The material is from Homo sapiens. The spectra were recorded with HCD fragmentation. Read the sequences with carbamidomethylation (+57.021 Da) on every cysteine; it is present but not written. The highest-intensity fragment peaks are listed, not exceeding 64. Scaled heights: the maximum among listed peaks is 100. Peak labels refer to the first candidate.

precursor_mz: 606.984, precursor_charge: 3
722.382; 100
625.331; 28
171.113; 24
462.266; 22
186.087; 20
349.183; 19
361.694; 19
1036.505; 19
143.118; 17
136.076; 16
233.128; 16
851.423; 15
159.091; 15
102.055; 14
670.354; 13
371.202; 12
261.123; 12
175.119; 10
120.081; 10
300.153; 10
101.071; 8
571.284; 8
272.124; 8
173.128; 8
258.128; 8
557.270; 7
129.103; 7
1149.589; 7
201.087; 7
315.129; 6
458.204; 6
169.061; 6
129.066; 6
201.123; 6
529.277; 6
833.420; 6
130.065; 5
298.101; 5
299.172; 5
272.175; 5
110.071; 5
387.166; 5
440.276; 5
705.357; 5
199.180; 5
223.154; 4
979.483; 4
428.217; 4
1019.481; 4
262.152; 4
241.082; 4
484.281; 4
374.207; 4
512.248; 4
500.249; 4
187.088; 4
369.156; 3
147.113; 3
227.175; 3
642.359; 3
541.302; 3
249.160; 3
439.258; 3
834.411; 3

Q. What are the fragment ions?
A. 101.071 imm Q, 102.055 imm E, 136.076 imm Y, 143.118 a2, 159.091 imm W, 171.113 b2, 173.128 int(LS-CO), 175.119 y1, 186.087 int(GQ), 199.180 int(LL-CO), 201.087 int(AE), 201.123 int(LS), 227.175 int(LL), 233.128 int(PY-CO), 261.123 int(PY), 262.152 y2, 272.124 int(AEA), 299.172 int(LGQ), 300.153 b3, 315.129 int(GQE), 349.183 y3, 361.694 y6^2+, 369.156 int(EAW-H2O), 374.207 int(PYL), 387.166 int(EAW), 458.204 int(AEAW), 462.266 y4, 500.249 int(EAWL), 529.277 a5, 557.270 b5, 625.331 y5, 642.359 a6, 670.354 b6, 705.357 y6-NH3, 722.382 y6, 833.420 y7-H2O, 851.423 y7, 979.483 y8, 1019.481 y9-NH3, 1036.505 y9, 1149.589 y10

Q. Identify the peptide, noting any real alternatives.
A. VAEAWLLGQEPYLSSR
Reliability: 0.99

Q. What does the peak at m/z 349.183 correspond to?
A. m/z 349.183 represents y3, namely the last 3 residues (SSR), charge 1+.

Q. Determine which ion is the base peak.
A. The peak at m/z 722.382 comes from y6, that is, the last 6 residues (PYLSSR), charge 1+.

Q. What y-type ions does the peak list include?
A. y1, y2, y3, y4, y5, y6, y7, y8, y9 and y10.